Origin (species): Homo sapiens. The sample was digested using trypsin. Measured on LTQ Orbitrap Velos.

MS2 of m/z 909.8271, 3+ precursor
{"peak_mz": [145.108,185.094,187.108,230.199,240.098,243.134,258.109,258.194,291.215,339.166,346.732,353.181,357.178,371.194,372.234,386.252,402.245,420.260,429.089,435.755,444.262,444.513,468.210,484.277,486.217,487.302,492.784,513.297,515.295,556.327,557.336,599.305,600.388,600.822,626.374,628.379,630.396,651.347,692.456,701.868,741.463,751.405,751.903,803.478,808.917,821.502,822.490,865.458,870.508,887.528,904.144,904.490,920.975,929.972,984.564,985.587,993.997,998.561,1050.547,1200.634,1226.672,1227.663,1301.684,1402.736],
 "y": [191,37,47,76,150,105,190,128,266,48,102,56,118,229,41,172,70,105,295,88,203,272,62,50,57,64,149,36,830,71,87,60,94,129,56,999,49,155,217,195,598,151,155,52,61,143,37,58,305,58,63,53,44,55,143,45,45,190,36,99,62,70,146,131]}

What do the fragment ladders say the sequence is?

The precursor is at m/z 909.8271, its charge is 3+, and its neutral mass is 2726.459 Da.

For the y series, read from the C-terminus and start from water plus a proton (19.018):
y1 291.215: +272.197 = K(+144.10)
y2 420.260: +129.045 = E
y3 692.456: +272.196 = K(+144.10)
y4 821.502: +129.046 = E
y5 984.564: +163.062 = Y
y7 1200.634: +216.070 = a gap consistent with D + T, or E + S
y8 1301.684: +101.050 = T
y9 1402.736: +101.052 = T
MH+ - last y ion: 1324.73 = an unassigned stretch

Here is the b series, read from the N-terminus and starting from a proton (1.007):
b1 258.194: +257.187 = L/I with the terminal +144.10
b2 386.252: +128.058 = Q
b3 515.295: +129.043 = E
b4 628.379: +113.084 = L/I
b5 741.463: +113.084 = L/I
b6 870.508: +129.045 = E
b7 998.561: +128.053 = Q
b9 1226.672: +228.111 = a gap consistent with D + L/I, or E + V, or M + P

From b 1226.672, y 1402.736 and the neutral mass: 99.07 = V

Sequence with mass gaps: (+144.10)-LQELLEQ(228.111 Da)VTT(216.070 Da)YEK(+144.10)EK(+144.10). Each L may be isoleucine.

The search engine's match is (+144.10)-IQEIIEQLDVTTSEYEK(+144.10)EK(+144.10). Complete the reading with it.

228.111 Da is LD, whose residues add up to 228.111.
216.070 Da is SE, whose residues add up to 216.075.
The whole peptide comes to 2726.459 Da, against 2726.459 measured.

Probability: 0.99
Marked peaks: y1 (291.22), y2 (420.26), y3 (692.46), y3²⁺ (346.73), y4 (821.50), y5 (984.56), y5²⁺ (492.78), y7 (1200.63), y7²⁺ (600.82), y8 (1301.68), y8²⁺ (651.35), y9 (1402.74), y9²⁺ (701.87), y10²⁺ (751.41), y11²⁺ (808.92), y12²⁺ (865.46), y15²⁺ (1050.55), b1 (258.19), b2 (386.25), b3 (515.30), b4 (628.38), b5 (741.46), b6 (870.51), b7 (998.56), b9 (1226.67), y2-H2O (402.25), y13-NH3²⁺ (920.98), a1 (230.20), a3 (487.30), a4 (600.39), precursor-NH3³⁺ (904.14), int. QE-H2O (240.10), int. EI (243.13), int. QE (258.11), int. QEI-H2O (353.18), int. QLD (357.18), int. QEI (371.19), int. QEII (484.28), int. EQLD (486.22), intact tag (145.11), y10²⁺ iso1 (751.90)